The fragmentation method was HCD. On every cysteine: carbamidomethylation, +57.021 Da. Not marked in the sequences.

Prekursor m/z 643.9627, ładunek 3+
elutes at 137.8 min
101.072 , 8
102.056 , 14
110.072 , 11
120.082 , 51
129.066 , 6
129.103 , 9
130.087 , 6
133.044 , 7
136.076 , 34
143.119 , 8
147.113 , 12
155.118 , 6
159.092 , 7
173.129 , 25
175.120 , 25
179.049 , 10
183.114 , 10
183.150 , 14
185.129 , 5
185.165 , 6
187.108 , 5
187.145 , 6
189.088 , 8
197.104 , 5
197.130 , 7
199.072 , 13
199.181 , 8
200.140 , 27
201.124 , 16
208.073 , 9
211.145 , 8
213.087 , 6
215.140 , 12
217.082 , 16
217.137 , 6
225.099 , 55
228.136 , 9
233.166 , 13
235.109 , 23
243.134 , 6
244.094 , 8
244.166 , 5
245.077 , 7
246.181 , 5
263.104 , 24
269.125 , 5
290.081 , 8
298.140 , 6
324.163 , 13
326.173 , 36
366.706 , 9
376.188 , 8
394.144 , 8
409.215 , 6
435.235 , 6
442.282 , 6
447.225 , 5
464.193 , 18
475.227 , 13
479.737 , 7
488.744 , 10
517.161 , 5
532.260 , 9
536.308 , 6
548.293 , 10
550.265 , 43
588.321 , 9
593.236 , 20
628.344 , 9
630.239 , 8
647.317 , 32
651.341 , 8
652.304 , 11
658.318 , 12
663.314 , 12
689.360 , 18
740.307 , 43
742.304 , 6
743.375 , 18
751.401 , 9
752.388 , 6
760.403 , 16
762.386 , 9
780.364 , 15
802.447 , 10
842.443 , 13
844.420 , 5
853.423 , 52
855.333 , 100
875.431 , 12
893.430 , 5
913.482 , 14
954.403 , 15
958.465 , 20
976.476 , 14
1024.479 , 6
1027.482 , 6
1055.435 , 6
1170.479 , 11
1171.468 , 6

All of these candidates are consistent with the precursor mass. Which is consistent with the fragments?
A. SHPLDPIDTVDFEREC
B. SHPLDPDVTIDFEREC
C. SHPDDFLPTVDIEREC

Answer: A, SHPLDPIDTVDFEREC.

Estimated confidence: confident
Marked peaks: 179.049 = y1; 464.193 = y3; 593.236 = y4; 740.307 = y5; 855.333 = y6; 954.403 = y7; 1170.479 = y9; 225.099 = b2; 435.235 = b4; 550.265 = b5; 647.317 = b6; 324.163 = b6²⁺; 760.403 = b7; 875.431 = b8; 976.476 = b9; 488.744 = b9²⁺; 290.081 = y2-H2O; 958.465 = b9-H2O; 479.737 = b9-H2O²⁺; 197.104 = a2; 326.173 = internal-PLD; 536.308 = internal-PLDPI; 651.341 = internal-PLDPID; 102.056 = imm(E); 110.072 = imm(H); 120.082 = imm(F); 133.044 = imm(C(cam))